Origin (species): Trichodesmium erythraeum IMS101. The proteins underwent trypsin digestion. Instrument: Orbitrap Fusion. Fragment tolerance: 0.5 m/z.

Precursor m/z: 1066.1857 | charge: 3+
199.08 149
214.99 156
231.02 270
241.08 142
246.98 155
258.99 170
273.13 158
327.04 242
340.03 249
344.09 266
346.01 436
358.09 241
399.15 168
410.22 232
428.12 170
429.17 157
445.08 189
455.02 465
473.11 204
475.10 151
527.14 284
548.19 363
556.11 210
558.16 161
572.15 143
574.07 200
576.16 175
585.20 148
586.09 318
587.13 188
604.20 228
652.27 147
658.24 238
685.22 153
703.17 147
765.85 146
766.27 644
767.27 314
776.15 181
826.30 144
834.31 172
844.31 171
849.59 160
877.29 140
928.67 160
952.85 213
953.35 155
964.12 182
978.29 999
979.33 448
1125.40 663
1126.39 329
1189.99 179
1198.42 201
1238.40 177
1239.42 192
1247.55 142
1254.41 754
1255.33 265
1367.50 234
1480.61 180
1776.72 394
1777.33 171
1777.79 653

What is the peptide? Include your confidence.
1. EEVDMVVANTGFKPGAALIEFPDNWQYR	0.99

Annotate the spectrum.
652.27 → y(4)
766.27 → y(5)
978.29 → y(7)
1125.40 → y(8)
1254.41 → y(9)
1367.50 → y(10)
1480.61 → y(11)
1776.72 → y(15)
952.85 → y(16)(2+)
1198.42 → y(21)(2+)
1247.55 → y(22)(2+)
258.99 → b(2)
358.09 → b(3)
473.11 → b(4)
604.20 → b(5)
703.17 → b(6)
340.03 → b(3)-H2O
455.02 → b(4)-H2O
586.09 → b(5)-H2O
685.22 → b(6)-H2O
231.02 → a(2)
445.08 → a(4)
576.16 → a(5)
767.27 → y(5) 13C
979.33 → y(7) 13C
1126.39 → y(8) 13C
1255.33 → y(9) 13C